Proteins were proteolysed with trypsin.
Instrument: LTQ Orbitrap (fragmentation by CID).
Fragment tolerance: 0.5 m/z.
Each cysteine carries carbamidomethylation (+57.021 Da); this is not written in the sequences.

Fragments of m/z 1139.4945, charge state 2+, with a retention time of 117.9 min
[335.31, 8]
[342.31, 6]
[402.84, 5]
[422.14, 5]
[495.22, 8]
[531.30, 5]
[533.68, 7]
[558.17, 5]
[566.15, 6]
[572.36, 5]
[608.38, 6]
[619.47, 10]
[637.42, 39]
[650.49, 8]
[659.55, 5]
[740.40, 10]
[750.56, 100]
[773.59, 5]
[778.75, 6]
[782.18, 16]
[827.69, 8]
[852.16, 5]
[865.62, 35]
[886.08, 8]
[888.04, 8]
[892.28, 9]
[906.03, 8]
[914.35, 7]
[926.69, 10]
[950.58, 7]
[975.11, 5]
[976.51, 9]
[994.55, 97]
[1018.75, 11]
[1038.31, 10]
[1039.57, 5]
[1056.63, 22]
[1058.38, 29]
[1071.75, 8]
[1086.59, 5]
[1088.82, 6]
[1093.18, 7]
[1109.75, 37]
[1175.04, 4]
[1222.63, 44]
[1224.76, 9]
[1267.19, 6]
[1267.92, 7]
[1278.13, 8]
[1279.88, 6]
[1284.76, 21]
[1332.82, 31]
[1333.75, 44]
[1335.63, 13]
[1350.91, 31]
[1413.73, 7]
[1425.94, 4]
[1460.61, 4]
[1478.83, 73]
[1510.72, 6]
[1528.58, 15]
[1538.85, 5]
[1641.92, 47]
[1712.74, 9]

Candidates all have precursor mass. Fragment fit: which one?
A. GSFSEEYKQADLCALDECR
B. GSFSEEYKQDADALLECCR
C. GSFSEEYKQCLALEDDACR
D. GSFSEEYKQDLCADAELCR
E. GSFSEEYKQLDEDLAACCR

Option E, GSFSEEYKQLDEDLAACCR. Matching the b and y ions to the spectrum gives 9 for A, 12 for B, 11 for C, 11 for D and 20 for E.

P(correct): 0.99
Annotation: 750.56 -> y6, 994.55 -> y8, 1478.83 -> y12, 1641.92 -> y13, 1333.75 -> y11-NH3, 1222.63 -> y10, 637.42 -> y5 or b6, 1109.75 -> y9, 865.62 -> y7, 1350.91 -> y11, 1056.63 -> b9, 1284.76 -> b11, 619.47 -> b6-H2O or y5-H2O, 1712.74 -> b15, 976.51 -> y8-H2O, 495.22 -> y3, 335.31 -> y2, 886.08 -> y14^2, 1413.73 -> b12, 950.58 -> y15^2, 1510.72 -> b13-H2O, 1039.57 -> b9-NH3